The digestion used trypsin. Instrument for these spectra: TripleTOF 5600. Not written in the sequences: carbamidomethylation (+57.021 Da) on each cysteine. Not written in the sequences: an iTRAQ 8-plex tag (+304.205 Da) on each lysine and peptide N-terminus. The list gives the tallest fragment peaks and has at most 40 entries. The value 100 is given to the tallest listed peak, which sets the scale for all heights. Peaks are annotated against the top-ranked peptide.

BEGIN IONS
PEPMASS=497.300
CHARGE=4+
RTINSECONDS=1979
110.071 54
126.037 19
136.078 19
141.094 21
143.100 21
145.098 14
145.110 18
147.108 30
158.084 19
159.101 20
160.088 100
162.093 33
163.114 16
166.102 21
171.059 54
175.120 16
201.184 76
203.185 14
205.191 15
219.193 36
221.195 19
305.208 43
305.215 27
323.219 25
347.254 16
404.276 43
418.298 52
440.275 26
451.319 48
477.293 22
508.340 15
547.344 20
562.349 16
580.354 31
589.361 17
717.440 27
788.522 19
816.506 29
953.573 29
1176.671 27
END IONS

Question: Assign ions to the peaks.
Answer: 451.319 [y1 +K], 580.354 [y2 +E], 440.275 [y5(2+) +SLV], 418.298 [b1 +L], 717.440 [b4 +IEG], 816.506 [b5 +V], 953.573 [b6 +H], 477.293 [b6(2+)], 562.349 [y2-H2O], 1176.671 [b9-H2O], 788.522 [a5], 110.071 [imm H], 305.215 [whole tag]

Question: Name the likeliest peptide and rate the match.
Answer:
#1 LIEGVHPGSLVEK (confidence 99%)

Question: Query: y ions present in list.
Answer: y1, y2 and y5.

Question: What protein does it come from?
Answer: Stromal interaction molecule 1 (Stim1, P70302), residues 559 to 571.